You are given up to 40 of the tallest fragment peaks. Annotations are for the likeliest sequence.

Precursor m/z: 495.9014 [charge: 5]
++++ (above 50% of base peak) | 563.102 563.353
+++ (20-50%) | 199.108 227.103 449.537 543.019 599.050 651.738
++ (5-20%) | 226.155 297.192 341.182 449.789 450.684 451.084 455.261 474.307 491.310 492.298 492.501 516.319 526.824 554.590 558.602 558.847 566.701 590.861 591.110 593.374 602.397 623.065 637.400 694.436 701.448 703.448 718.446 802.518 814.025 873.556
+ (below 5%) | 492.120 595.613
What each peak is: 474.307: y4, 602.397: y5 +K, 703.448: y6 +T, 802.518: y7 +V, 873.556: y8 +A, 637.400: y12++, 701.448: y13++ +K, 814.025: y15++ +PK, 543.019: y15+++, 566.701: y16+++ +A, 599.050: y17+++ +P, 651.738: y19+++ +SA, 694.436: y20+++ +K, 450.684: y22^5 +PA, 227.103: b2 +PE, 341.182: b7++, 199.108: a2, 492.298: prec-H2O^5, 492.501: prec-NH3^5, 226.155: internal PK, 297.192: internal PAK, 455.261: internal PAKSA
ID: PEPAKSAPAPKKGSKKAVTKAQKK (0.99)
Mods: none
Molecular formula: C110H195N33O31
Theoretical neutral mass: 2474.4697 Da
Precursor mass error: +0.4 ppm
Matched intensity: 49%
Measured neutral mass: 2474.471 Da

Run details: The biological source of the sample is Homo sapiens. Conditions of this sample: material: breast milk. Proteolytic enzyme: trypsin. MS/MS fragmentation: HCD.